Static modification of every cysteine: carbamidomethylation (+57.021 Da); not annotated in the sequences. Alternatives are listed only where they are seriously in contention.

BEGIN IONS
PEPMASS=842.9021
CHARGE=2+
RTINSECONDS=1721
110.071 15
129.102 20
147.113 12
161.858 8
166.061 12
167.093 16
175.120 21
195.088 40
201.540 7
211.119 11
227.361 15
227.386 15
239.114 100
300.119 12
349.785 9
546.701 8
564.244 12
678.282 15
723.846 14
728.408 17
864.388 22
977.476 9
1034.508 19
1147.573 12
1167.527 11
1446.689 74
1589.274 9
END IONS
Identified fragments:
147.113: y1 +K
564.244: y4 +CQE
678.282: y5 +N
864.388: y7 +SV
977.476: y8 +L
1147.573: y10 +LG
1446.689: y13 +PSD
723.846: y13²⁺
239.114: b2 +TH
129.102: y1-H2O
211.119: a2
300.119: int PSD
110.071: Imm-H
Top hit: THPSDLGLSVNCQEK
Assignment confidence: 0.99
Calculated monoisotopic mass: 1683.7886 Da | Mass error: +0.6 ppm | Matched intensity: 61% | Bond coverage: 7 of 14 | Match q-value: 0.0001 | Protein match: SLIT and NTRK-like protein 4 (SLITRK4, Q8IW52) | Position in protein: 350-364 | Observed mass: 1683.790 Da

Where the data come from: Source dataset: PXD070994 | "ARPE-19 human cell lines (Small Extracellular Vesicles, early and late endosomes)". Sample species: Homo sapiens. Conditions of this sample: strain: ARPE-19; material: small extracellular vesicles. Proteolytic enzyme: trypsin. Run on Q Exactive HF.